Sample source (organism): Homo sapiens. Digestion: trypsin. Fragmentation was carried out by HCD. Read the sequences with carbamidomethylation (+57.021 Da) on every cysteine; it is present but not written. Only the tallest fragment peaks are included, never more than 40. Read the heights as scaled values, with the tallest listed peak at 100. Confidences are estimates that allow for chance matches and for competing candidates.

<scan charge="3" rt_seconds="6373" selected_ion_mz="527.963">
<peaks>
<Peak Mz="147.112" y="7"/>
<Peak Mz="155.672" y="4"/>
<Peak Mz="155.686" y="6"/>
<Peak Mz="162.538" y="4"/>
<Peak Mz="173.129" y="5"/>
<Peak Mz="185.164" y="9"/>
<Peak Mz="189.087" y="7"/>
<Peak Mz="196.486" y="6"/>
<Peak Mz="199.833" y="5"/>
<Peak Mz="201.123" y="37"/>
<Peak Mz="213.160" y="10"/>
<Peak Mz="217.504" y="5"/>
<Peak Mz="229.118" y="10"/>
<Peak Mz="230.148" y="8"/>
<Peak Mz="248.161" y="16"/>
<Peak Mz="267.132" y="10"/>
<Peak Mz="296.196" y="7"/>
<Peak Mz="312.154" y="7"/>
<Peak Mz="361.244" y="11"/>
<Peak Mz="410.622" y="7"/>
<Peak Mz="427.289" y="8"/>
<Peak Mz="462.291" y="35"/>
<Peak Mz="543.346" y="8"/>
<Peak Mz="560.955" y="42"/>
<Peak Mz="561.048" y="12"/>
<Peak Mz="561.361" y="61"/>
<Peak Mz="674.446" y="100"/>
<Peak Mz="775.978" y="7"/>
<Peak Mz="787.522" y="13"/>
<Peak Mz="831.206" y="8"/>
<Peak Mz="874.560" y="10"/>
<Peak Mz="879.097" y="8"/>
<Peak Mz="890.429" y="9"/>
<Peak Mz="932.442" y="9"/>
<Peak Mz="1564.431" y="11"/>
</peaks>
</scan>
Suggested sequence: LDTSGFSSILVTLTK
P(correct): 99%
PTMs: none
Monoisotopic mass: 1580.8661 Da
Backbone bonds with an ion: 9 of 14
From protein: BLOC-2 complex member HPS3 (HPS3, Q969F9)
Location: 666-680
Neutral mass: 1580.867 Da
Stretches of unproven order: L1-D2, T3-S7
Fragment assignments:
147.11 y1
248.16 y2
361.24 y3
462.29 y4
561.36 y5
674.45 y6
787.52 y7
874.56 y8
229.12 b2
230.15 y2-H2O
543.35 y5-H2O
312.15 b3-H2O
890.43 b9-H2O
201.12 a2
185.16 LV-CO internal
189.09 TS internal
213.16 LV internal
427.29 ILVT internal